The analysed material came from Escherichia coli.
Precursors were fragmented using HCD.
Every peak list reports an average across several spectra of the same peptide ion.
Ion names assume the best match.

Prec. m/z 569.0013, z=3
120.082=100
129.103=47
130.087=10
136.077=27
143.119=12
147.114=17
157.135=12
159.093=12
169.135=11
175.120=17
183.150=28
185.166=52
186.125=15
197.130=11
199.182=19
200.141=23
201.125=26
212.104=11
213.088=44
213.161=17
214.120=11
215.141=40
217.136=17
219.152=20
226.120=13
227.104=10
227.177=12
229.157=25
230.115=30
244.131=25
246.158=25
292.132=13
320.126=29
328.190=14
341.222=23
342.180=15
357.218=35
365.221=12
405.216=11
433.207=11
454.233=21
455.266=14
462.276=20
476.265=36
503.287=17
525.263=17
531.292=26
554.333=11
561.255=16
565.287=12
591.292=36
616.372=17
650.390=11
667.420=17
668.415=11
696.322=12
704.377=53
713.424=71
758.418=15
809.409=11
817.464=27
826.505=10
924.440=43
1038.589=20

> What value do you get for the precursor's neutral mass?
(m/z − 1.00728) × 3 = 1703.982 Da.

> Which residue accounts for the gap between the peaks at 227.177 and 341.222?
The gap is 114.045, which matches asparagine (N), residue mass 114.043.

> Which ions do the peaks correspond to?
147.114 [y_1 +K], 503.287 [y_4 +DQI], 616.372 [y_5 +L], 713.424 [y_6 +P], 357.218 [y_6++], 826.505 [y_7 +L], 1038.589 [y_9 +PD], 227.177 [b_2 +IL], 341.222 [b_3 +N], 667.420 [b_6 +INV], 129.103 [y_1-H2O], 130.087 [y_1-NH3], 650.390 [b_6-NH3], 199.182 [a_2], 342.180 [internal NIN], 454.233 [internal PLDQ], 455.266 [internal LNIN], 668.415 [b_6 isotope]

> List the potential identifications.
ILNINVPDLPLDQIK
Probability: 99%
Other possibilities: none close

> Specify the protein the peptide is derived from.
5'/3'-nucleotidase SurE (surE, P0A840), residues 155 to 169.